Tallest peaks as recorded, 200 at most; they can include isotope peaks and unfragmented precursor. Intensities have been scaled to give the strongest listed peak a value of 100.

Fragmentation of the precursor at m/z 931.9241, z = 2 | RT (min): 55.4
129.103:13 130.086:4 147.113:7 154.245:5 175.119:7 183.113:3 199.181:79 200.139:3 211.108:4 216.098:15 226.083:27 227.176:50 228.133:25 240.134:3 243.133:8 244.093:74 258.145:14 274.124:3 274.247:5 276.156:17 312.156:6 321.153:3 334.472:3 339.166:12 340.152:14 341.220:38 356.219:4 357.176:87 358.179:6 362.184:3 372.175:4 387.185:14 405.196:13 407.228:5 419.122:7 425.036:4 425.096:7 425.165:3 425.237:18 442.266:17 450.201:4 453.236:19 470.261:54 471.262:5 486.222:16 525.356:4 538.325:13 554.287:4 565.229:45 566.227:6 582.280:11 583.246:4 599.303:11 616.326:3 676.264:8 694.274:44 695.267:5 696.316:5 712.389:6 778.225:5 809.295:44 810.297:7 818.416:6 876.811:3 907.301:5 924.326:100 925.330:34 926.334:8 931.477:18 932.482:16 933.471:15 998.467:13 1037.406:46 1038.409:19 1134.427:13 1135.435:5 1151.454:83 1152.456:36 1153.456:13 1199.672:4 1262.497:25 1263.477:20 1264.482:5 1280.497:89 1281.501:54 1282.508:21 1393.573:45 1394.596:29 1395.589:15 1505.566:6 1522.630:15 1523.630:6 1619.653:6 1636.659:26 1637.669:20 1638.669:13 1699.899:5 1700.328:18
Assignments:
y1-H2O	129.103
y1-NH3	130.086
y1	147.113
a2	199.181
int. LN-CO	200.139
int. NE-CO	216.098
int. NE-H2O	226.083
b2	227.176
int. LN	228.133
int. EL	243.133
int. NE	244.093
y2-H2O	258.145
y2	276.156
int. LNE-H2O	339.166
b3	341.220
int. LNE	357.176
int. LNE 13C	358.179
int. ELE	372.175
y3-H2O	387.185
y3	405.196
int. EC[Carbamidomethyl]E	419.122
a4	442.266
b4-NH3	453.236
b4	470.261
b4 13C	471.262
int. NELE	486.222
y4	565.229
y4 13C	566.227
y5-H2O	676.264
y5	694.274
b6	712.389
y6	809.295
y6 13C	810.297
y7-NH3	907.301
y7	924.326
y7 13C	925.330
y7 13C2	926.334
y8	1037.406
y8 13C	1038.409
y9-NH3	1134.427
y9-NH3 13C	1135.435
y9	1151.454
y9 13C	1152.456
y9 13C2	1153.456
y10-H2O	1262.497
y10-NH3	1263.477
y10-NH3 13C	1264.482
y10	1280.497
y10 13C	1281.501
y10 13C2	1282.508
y11	1393.573
y12	1522.630
y12 13C	1523.630
y13-NH3	1619.653
y13	1636.659
y13 13C	1637.669
y13 13C2	1638.669
Top candidate: ILNELENIDDEC[Carbamidomethyl]EEK
Estimated confidence: near certain
Mods: carbamidomethylation on C12
Chemical formula: C76H123N19O33S
Error: +4.6 ppm
Intensity explained: 82%
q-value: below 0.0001
Precursor neutral mass: 1861.834 Da
Order not shown by the fragments: none

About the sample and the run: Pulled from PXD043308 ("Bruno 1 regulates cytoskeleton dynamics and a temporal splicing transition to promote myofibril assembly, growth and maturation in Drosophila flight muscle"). The sample was prepared from Drosophila melanogaster. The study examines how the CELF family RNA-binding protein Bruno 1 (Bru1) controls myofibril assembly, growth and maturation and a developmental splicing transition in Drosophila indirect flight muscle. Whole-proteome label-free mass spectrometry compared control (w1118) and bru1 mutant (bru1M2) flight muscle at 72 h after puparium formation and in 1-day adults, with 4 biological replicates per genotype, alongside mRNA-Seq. Experimental condition: material: flight muscle. enzyme=trypsin. Instrument used: Q Exactive HF. Fragmentation used: HCD.